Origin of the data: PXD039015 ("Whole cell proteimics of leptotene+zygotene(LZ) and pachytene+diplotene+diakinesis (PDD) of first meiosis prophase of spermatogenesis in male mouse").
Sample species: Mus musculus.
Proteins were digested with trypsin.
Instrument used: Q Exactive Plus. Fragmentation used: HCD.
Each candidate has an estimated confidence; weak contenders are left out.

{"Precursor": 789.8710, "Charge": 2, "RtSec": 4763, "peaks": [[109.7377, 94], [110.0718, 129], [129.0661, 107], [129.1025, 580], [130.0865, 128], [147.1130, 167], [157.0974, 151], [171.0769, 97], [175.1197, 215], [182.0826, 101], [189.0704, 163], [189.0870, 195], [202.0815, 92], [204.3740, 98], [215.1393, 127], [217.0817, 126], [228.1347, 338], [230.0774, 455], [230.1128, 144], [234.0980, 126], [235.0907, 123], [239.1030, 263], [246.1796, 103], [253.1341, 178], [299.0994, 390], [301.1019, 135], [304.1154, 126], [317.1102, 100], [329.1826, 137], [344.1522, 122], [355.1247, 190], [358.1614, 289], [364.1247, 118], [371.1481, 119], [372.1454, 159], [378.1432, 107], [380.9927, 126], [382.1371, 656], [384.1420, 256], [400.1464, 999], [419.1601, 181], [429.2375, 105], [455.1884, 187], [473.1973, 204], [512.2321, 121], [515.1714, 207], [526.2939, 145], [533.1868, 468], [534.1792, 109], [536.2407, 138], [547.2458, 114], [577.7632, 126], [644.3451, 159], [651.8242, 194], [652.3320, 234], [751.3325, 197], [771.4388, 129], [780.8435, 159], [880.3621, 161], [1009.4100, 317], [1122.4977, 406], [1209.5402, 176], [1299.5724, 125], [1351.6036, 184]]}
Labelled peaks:
mz,ion
129.1025,y1-H2O
1122.4977,y9
228.1347,b2
1009.4100,y8
751.3325,y6
1351.6036,y11
147.1130,y1
880.3621,y7
536.2407,y4
329.1826,b3
130.0865,y1-NH3
Plausible peptides:
1. LNTQLEESQEEMK [0.99]
PTMs: none
Elemental formula: C64H107N17O27S
Calculated monoisotopic mass: 1577.7243 Da
Precursor mass error: +2.0 ppm
Bond coverage: 8 of 12
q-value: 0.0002
Order taken from the database: L1-N2, S8-Q9, E10-M12